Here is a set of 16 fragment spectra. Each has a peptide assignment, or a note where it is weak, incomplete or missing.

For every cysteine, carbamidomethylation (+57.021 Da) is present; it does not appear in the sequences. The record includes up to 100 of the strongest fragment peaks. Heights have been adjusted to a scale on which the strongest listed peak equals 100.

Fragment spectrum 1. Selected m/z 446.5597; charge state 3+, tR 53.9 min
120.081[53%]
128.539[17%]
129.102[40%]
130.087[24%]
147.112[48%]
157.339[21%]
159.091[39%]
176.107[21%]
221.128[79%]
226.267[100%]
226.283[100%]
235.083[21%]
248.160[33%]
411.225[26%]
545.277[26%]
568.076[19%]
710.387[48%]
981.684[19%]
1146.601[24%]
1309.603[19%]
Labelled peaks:
147.112	y1 +K
248.160	y2 +T
411.225	y3 +Y
710.387	y5 +LW
545.277	y8^2+ +NHQ
129.102	y1-H2O
130.087	y1-NH3
221.128	a2
120.081	imm. F
159.091	imm. W
Rank 1: TFNHQLWYTK, near certain
PTMs: none
Measured neutral mass: 1336.657 Da
Residues the ladder does not order: T1-F2, N3-Q5, L6-W7

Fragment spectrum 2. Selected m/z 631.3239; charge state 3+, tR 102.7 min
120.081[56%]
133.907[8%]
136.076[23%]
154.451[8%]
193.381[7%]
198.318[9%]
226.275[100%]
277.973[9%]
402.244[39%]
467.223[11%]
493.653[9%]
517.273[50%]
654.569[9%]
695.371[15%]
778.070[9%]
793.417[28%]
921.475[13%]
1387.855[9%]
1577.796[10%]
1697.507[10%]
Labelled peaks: none
Rank 1: unassigned
Measured neutral mass: 1890.950 Da

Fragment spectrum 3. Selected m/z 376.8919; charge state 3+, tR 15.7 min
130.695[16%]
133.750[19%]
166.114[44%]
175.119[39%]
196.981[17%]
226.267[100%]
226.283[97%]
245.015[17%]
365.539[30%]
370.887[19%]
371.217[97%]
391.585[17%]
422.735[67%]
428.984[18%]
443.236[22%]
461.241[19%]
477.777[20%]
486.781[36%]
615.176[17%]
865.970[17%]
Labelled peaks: none
Rank 1: unknown
Measured neutral mass: 1127.654 Da

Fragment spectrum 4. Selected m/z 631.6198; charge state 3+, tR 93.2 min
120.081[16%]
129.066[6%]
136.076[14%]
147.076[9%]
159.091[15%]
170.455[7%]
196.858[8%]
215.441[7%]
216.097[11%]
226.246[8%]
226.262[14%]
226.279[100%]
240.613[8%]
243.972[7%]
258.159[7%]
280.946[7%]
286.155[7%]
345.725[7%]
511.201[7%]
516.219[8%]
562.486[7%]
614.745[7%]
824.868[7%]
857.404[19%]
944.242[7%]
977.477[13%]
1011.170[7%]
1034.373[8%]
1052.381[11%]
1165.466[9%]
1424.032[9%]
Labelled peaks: none
Rank 1: not identified
Measured neutral mass: 1891.838 Da

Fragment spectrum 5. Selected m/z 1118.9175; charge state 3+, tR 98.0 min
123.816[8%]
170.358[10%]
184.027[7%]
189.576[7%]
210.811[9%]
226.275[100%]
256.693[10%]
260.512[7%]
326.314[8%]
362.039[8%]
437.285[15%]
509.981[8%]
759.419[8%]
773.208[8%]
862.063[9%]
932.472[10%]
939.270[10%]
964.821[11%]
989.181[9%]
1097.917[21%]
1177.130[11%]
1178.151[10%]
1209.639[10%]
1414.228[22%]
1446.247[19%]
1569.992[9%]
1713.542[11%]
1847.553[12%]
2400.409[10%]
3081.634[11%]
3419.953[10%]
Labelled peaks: none
Rank 1: no reliable match
Measured neutral mass: 3353.731 Da

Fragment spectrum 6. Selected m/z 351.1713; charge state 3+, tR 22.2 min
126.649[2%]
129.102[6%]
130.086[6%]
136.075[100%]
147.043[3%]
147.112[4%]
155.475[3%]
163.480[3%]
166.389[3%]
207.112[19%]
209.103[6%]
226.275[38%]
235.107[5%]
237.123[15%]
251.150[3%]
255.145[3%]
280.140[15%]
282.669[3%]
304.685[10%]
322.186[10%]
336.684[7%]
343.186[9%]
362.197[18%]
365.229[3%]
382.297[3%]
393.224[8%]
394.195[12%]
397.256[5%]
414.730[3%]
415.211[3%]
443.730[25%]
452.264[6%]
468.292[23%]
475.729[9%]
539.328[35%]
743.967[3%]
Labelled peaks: none
Rank 1: unidentified
Measured neutral mass: 1050.492 Da

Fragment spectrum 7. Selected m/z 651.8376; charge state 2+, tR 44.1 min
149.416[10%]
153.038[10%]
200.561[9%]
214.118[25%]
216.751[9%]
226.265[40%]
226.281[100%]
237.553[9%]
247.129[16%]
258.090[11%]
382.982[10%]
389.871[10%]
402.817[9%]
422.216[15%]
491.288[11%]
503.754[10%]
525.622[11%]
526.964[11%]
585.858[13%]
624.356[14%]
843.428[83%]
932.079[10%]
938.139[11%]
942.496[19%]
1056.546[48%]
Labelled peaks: none
Rank 1: unknown
Measured neutral mass: 1301.661 Da

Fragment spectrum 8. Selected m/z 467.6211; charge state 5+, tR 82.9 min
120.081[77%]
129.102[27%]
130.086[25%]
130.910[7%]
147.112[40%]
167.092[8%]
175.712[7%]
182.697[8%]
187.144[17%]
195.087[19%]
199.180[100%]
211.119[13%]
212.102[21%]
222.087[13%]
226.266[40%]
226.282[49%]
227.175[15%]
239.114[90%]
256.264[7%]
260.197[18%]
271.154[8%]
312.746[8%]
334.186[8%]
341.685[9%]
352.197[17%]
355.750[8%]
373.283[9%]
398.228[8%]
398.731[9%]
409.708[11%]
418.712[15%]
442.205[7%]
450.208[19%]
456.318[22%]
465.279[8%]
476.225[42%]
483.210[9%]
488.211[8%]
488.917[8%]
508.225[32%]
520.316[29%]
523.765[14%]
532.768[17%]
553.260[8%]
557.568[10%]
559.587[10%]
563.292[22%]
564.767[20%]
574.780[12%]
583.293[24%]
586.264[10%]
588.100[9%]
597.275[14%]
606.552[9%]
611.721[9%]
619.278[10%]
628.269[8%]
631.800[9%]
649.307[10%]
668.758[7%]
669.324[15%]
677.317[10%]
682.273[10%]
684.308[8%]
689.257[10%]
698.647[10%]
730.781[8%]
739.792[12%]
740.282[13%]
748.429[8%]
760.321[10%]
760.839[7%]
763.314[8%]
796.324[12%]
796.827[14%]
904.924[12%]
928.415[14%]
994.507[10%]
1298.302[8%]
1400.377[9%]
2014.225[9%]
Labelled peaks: none
Rank 1: no confident match
Measured neutral mass: 2333.069 Da

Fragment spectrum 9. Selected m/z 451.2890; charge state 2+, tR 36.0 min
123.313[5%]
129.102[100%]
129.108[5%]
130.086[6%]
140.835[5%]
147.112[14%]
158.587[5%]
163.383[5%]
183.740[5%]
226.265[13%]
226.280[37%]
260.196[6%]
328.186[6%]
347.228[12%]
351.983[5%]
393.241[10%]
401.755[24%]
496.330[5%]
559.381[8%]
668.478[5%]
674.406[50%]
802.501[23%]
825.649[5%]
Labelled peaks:
147.112	y1 +K
260.196	y2 +L
347.228	y3 +S
559.381	y5 +LV
674.406	y6 +D
802.501	y7 +K
401.755	y7^2+
129.102	y1-H2O
130.086	y1-NH3
393.241	y7-NH3^2+
328.186	int DLV
Rank 1: VKDLVSLK, near certain
PTMs: none
Measured neutral mass: 900.563 Da
Residues the ladder does not order: L4-V5

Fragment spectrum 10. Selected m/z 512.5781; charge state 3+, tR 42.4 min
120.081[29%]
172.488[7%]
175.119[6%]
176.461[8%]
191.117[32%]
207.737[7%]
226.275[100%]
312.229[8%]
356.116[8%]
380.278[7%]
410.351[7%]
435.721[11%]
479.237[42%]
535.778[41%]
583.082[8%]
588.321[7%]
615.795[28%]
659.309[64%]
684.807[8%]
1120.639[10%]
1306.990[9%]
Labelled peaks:
175.119	y1 +R
435.721	y8^2+
479.237	y9^2+ +S
535.778	y10^2+ +I
615.795	y11^2+ +C
659.309	y12^2+ +S
191.117	a2
120.081	imm. F
Rank 1: AFSCISACGPRPGR, very likely
PTMs: only the fixed ones
Measured neutral mass: 1534.712 Da
Residues the ladder does not order: A1-F2, A7-G13

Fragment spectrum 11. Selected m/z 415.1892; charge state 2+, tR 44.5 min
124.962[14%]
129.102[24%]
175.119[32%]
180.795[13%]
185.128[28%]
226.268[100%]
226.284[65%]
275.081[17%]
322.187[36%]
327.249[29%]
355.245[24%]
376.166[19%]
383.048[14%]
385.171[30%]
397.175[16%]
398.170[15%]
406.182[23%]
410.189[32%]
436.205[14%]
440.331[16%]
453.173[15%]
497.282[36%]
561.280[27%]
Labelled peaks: none
Rank 1: unknown
Measured neutral mass: 828.364 Da

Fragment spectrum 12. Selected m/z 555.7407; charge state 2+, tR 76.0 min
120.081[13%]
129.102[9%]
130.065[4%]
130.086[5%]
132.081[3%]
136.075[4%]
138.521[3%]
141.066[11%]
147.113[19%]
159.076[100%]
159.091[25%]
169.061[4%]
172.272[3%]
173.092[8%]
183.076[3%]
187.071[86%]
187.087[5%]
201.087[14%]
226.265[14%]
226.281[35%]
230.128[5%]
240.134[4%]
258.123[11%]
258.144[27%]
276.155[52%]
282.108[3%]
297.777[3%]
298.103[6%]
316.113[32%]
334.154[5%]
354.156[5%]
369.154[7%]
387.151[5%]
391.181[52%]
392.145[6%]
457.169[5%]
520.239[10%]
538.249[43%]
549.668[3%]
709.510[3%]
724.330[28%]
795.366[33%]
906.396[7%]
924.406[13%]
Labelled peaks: none
Rank 1: no peptide assigned
Measured neutral mass: 1109.467 Da

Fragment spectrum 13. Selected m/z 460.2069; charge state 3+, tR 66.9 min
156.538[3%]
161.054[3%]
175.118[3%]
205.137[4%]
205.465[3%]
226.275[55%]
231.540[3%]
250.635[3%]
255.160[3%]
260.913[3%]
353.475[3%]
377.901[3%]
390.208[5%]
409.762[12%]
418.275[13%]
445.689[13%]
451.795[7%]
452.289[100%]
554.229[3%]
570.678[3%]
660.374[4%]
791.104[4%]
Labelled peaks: none
Rank 1: no peptide assigned
Measured neutral mass: 1377.599 Da

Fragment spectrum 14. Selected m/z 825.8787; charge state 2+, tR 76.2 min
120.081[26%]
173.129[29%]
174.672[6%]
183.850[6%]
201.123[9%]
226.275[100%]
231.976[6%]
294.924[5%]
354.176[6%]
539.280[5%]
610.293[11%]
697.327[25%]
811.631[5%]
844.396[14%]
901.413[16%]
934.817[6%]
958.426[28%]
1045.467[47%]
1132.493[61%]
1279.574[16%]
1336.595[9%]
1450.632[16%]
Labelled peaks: none
Rank 1: unidentified
Measured neutral mass: 1649.743 Da

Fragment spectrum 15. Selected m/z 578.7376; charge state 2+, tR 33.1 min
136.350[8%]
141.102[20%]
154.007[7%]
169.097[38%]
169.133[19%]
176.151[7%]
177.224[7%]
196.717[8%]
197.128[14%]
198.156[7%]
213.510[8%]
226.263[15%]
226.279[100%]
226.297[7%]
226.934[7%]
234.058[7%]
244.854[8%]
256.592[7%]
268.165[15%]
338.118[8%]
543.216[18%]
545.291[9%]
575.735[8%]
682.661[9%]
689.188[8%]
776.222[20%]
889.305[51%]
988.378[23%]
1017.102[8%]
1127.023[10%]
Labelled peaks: none
Rank 1: no peptide assigned
Measured neutral mass: 1155.461 Da

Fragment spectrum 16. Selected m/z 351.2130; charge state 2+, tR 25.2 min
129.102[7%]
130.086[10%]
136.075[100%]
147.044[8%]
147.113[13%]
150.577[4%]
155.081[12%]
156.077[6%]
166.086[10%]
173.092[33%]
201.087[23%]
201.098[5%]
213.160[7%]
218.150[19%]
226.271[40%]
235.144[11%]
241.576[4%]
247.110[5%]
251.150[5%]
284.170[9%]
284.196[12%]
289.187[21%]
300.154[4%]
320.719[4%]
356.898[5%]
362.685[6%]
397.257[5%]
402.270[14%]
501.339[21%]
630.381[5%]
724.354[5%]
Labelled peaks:
147.113	y1 +K
218.150	y2 +A
289.187	y3 +A
402.270	y4 +L
501.339	y5 +V
630.381	y6 +E
201.087	b2 +AE
300.154	b3 +V
129.102	y1-H2O
130.086	y1-NH3
173.092	a2
284.196	int VLA
Rank 1: AEVLAAK, very likely
PTMs: none
Measured neutral mass: 700.411 Da
Residues the ladder does not order: none

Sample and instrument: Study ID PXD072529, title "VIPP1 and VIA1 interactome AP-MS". Organisms in this study: Synechocystis sp. PCC 6803 and Chlamydomonas reinhardtii. Conditions of this sample: extract: co-immunoprecipitation eluate, in-gel trypsin digest. The digestion used trypsin. Fragmented by HCD.